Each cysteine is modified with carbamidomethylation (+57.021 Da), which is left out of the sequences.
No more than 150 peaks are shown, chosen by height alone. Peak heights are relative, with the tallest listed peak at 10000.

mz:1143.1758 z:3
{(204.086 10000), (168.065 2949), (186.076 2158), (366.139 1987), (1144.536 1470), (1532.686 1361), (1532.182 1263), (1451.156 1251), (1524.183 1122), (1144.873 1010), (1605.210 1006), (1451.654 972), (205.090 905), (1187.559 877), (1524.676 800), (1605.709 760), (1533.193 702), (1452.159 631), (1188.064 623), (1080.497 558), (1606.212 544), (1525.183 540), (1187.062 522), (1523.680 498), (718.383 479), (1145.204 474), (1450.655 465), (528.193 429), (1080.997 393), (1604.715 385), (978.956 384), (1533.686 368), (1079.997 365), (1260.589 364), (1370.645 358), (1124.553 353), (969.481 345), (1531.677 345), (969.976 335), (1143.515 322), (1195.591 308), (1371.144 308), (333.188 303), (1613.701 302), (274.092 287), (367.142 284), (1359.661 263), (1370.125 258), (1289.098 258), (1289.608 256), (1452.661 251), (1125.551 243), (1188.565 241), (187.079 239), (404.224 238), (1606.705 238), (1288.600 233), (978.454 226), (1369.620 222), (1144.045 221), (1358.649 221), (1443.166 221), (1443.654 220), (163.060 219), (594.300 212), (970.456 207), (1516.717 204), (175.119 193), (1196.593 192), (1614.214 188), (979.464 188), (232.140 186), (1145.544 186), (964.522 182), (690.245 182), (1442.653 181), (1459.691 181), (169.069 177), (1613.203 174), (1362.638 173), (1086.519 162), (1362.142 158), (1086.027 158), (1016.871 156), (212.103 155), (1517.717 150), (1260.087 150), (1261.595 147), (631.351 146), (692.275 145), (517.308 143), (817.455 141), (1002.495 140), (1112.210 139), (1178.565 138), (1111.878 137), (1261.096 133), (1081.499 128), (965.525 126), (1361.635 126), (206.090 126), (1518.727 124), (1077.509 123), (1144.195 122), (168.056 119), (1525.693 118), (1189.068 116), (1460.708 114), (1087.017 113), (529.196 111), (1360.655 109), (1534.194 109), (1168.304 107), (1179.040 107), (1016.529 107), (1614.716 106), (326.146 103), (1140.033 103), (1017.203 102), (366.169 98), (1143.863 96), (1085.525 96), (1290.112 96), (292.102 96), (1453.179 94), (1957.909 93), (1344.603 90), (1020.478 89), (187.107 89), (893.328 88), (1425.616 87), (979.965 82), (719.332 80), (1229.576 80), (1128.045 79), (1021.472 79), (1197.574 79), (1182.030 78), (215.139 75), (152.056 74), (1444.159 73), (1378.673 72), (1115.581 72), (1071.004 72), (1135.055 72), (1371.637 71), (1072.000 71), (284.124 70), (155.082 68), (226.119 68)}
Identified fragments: HexNAc-2H2O = 168.065 | HexNAc-2H2O isotope = 169.069 | y1 = 175.119 | HexNAc-H2O = 186.076 | HexNAc-H2O isotope = 187.079 | int. VS = 187.107 | HexNAc = 204.086 | HexNAc isotope = 205.090 | int. PN = 212.103 | y2 = 232.140 | int. PNN = 326.146 | y3 = 333.188 | HexHexNAc = 366.139 | HexHexNAc isotope = 367.142 | y4 = 404.224 | y5 = 517.308 | Hex2HexNAc = 528.193 | Hex2HexNAc isotope = 529.196 | y6 = 631.351 | y7 = 718.383 | y8 = 817.455 | y9 = 964.522 | y9 isotope = 965.525 | y18(2+) = 978.454 | y18(2+) isotope = 978.956 | y18(2+) 2nd isotope = 979.464 | y18(2+) 3rd isotope = 979.965 | y10 = 1124.553 | y10 isotope = 1125.551 | y11-17 = 1178.565 | Y1(2+) = 1187.062 | Y1(2+) isotope = 1187.559 | Y1(2+) 2nd isotope = 1188.064 | Y1(2+) 3rd isotope = 1188.565 | y11 = 1195.591 | y11 isotope = 1196.593 | Y2(2+) = 1288.600 | Y2(2+) isotope = 1289.098 | Y2(2+) 2nd isotope = 1289.608 | Y2(2+) 3rd isotope = 1290.112 | y12 = 1358.649 | y12 isotope = 1359.661 | y12 2nd isotope = 1360.655 | Y3(2+) = 1369.620 | Y3(2+) isotope = 1370.125 | Y4(2+) = 1450.655 | Y4(2+) isotope = 1451.156 | Y4(2+) 2nd isotope = 1451.654 | Y4(2+) 3rd isotope = 1452.159 | y13 = 1459.691 | y14 = 1516.717 | y14 isotope = 1517.717 | y14 2nd isotope = 1518.727 | Y5(2+) = 1531.677
Peptide: ITPNNNGTYACFVSNLATGR, glycosylated (about 1257 Da of glycan, composition uncertain) [90%]
Observed mass: 3426.506 Da

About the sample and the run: The proteins underwent trypsin digestion. Fragmentation | HCD.